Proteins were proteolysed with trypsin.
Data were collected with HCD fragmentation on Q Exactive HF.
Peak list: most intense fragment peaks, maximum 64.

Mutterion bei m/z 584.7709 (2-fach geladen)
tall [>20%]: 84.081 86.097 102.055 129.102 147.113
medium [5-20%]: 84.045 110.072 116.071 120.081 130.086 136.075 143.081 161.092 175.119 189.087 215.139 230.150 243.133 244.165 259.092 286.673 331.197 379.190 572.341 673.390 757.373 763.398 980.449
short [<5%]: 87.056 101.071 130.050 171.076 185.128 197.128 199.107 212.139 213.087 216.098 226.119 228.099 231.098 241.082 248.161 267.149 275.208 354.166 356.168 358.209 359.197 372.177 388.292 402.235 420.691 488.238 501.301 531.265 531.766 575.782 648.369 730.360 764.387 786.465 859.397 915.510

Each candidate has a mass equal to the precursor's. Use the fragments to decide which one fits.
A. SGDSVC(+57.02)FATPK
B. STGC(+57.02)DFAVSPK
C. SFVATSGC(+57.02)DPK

Candidate B: STGC(+57.02)DFAVSPK. In terms of matched b and y ions, the counts are 2 for A, 8 for B and 3 for C.

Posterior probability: 0.98
Fragment matches: {"129.102": "y1-H2O", "84.081": "imm. K-NH3", "147.113": "y1", "244.165": "y2", "980.449": "y9", "130.086": "y1-NH3", "331.197": "y3", "161.092": "a2", "120.081": "imm. F", "189.087": "b2", "763.398": "y7", "648.369": "y6", "228.099": "b3-H2O", "501.301": "y5", "171.076": "b2-H2O"}